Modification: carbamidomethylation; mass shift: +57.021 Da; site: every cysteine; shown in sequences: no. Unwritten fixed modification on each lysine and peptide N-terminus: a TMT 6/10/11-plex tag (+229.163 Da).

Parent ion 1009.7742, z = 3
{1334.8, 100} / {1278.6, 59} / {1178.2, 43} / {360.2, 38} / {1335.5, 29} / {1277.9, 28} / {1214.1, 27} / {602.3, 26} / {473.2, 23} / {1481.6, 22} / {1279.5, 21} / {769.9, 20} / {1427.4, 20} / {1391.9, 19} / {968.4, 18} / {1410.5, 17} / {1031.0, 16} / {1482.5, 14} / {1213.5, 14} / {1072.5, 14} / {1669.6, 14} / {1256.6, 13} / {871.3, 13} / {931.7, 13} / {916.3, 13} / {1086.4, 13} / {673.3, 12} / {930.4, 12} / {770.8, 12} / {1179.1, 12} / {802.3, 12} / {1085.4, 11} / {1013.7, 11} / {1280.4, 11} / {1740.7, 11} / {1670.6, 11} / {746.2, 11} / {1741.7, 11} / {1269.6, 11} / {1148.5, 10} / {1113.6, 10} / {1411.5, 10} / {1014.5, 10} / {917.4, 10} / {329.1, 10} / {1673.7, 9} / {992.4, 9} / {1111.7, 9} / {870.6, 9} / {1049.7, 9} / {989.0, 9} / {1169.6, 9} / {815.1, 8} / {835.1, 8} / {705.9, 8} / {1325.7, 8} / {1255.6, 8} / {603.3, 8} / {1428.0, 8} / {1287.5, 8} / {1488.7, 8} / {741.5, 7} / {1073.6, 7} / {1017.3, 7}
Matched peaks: b23^2+ at 1334.8, b20^2+ at 1178.2, y3 at 360.2, y25^2+ at 1335.5, y24^2+ or b22^2+ at 1277.9, y5 at 602.3, y4 or b2 at 473.2, b11 at 1481.6, b12^2+ at 769.9, b25^2+ at 1427.4, b24^2+ at 1391.9, b10 at 1410.5, b11 isotope at 1482.5, b21^2+ at 1213.5, y10 at 1072.5, b13 at 1669.6, b14^2+ at 871.3, y6 at 673.3, y8 at 930.4, y7 at 802.3, b14 at 1740.7, b13 isotope at 1670.6, b14 isotope at 1741.7, b8 at 1148.5, b19^2+ at 1113.6, b10 isotope at 1411.5, b18^2+ at 1049.7, b10^2+ at 705.9, b23-H2O^2+ at 1325.7, y5 isotope at 603.3, y12 at 1287.5, b11^2+ at 741.5, y10 isotope at 1073.6, b7 at 1017.3
Possible identities:
- QDDADQDMMMAGMASQAAQEAEINAR (99%)
Molecular formula: C116[13C]4H196N35[15N]O47S4; Mass error: -1.1 ppm; Share of listed intensity explained: 61%; Bond coverage: 16 of 25; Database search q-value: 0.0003; Protein's organism: Homo sapiens; Measured neutral mass: 3026.301 Da; Order taken from the database: D2-D7, S15-Q16, E22-I23

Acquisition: Taxonomy: Homo sapiens. Proteins were cut into peptides with trypsin. Acquisition: CID on Orbitrap Fusion. Low-resolution MS/MS; allow 0.5 m/z on fragment masses.